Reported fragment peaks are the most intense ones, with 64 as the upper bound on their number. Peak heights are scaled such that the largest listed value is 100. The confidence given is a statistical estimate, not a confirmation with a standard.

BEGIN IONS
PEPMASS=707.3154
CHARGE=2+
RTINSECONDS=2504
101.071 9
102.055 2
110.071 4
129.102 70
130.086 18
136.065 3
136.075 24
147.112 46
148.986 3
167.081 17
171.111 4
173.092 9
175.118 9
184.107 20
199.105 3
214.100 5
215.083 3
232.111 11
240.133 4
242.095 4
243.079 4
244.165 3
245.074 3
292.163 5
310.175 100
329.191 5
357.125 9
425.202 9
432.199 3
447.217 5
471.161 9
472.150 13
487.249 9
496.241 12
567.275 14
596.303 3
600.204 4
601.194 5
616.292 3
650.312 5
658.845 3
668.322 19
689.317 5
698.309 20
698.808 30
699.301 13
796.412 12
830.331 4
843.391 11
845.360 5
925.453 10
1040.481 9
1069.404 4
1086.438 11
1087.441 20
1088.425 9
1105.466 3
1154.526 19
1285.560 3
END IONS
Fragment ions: 147.112 = y1 +K; 310.175 = y2 +Y; 425.202 = y3 +D; 496.241 = y4 +A; 567.275 = y5 +A; 668.322 = y6 +T; 796.412 = y7 +K; 925.453 = y8 +E; 1040.481 = y9 +D; 1154.526 = y10 +N; 1285.560 = y11 +M; 129.102 = y1-H2O; 130.086 = y1-NH3; 292.163 = y2-H2O; 650.312 = y6-H2O; 242.095 = b2-H2O; 243.079 = b2-NH3; 357.125 = b3-NH3; 471.161 = b4-H2O; 472.150 = b4-NH3; 600.204 = b5-H2O; 601.194 = b5-NH3; 830.331 = b7-NH3; 1086.438 = b10-H2O; 1087.441 = b10-NH3; 101.071 = a1; 232.111 = a2; 698.309 = precursor-H2O²⁺; 698.808 = precursor-NH3²⁺; 173.092 = int TA; 245.074 = int DE; 102.055 = Imm-E; 136.075 = Imm-Y
Putative peptide: QMNDEKTAADYK
Reliability: 90%
Mods: none | Calculated mass: 1412.6242 Da | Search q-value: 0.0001 | Order not shown by the fragments: none

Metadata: Species in the dataset: Macaca mulatta and Rattus norvegicus. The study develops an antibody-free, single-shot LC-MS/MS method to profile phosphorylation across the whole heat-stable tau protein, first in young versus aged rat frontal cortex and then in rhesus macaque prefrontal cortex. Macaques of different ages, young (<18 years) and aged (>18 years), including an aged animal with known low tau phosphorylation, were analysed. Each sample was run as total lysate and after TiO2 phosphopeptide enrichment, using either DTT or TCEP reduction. The sample: material: dorsolateral prefrontal cortex; time: 28.6 years of age; age group: aged; extract: heat-stable fraction, total lysate (unenriched). The protein sample was treated with trypsin for digestion. Tandem mass spectra were obtained on Q Exactive.